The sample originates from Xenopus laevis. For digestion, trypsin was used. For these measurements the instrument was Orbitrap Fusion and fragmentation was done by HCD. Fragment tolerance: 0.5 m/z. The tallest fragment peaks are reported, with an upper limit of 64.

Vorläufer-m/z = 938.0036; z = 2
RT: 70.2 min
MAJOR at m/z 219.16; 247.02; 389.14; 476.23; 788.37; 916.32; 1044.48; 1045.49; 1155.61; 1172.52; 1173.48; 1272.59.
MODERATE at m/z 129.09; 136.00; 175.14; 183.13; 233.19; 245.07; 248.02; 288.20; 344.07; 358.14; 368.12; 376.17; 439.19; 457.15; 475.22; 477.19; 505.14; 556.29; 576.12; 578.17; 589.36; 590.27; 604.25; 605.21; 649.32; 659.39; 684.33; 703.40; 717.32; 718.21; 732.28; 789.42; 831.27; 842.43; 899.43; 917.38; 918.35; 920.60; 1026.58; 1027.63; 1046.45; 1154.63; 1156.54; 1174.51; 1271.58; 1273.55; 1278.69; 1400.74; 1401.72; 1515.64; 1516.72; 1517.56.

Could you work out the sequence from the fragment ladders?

Precursor at m/z 938.0036 and 2+, hence neutral mass 1873.993 Da.

y series | from C-terminus | start H2O + H+ (19.018):
y1 175.14: +156.12 = R
y2 288.20: +113.06 = L/I
y3 389.14: +100.94 = T
y4 476.23: +87.09 = S
y5 589.36: +113.13 = L/I
y6 717.32: +127.96 = K/Q
y7 788.37: +71.05 = A
y8 916.32: +127.95 = K/Q
y9 1044.48: +128.16 = K/Q
y10 1172.52: +128.04 = K/Q
y11 1271.58: +99.06 = V
y12 1400.74: +129.16 = E
y13 1515.64: +114.90 = D
From: last y ion; to: whole peptide (MH+); difference: 359.36 = unidentified residues

b ions in order from the N-terminus, measured from a proton (1.007):
b2 247.02: +246.01 = a gap, perhaps D + M, or F + V, or M(+15.99) + V
b4 475.22: +228.20 = a gap, perhaps D + L/I, or E + V, or M + P, or N + N
b5 604.25: +129.03 = E
b6 703.40: +99.15 = V
b7 831.27: +127.87 = K/Q

Given the precursor mass, the b ion at 247.02 and the y ion at 1515.64 break bonds that are 113.35 apart: L/I

What the steps support is <246.01>LDEV(K/Q)(K/Q)(K/Q)A(K/Q)LSTLR; they leave the rest open. Each L may be isoleucine.

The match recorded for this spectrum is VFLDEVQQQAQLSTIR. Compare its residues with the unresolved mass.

- VF: calculated 246.137, observed 246.01
Peptide mass: 1873.990 Da (calculated).

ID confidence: confident, 99%
Assignments: y(1) = 175.14, a(2) = 219.16, b(2) = 247.02, y(2) = 288.20, y(3) = 389.14, b(4)-H2O = 457.15, b(4) = 475.22, y(4) = 476.23, a(5) = 576.12, y(5) = 589.36, y(5)+i = 590.27, b(5) = 604.25, b(5)+i = 605.21, b(6) = 703.40, y(6) = 717.32, y(6)+i = 718.21, y(7) = 788.37, y(7)+i = 789.42, b(7) = 831.27, y(8)-NH3 = 899.43, y(8) = 916.32, y(8)+i = 917.38, y(9) = 1044.48, y(9)+i = 1045.49, y(10) = 1172.52, y(10)+i = 1173.48, y(11) = 1271.58, y(12) = 1400.74, y(12)+i = 1401.72, y(13) = 1515.64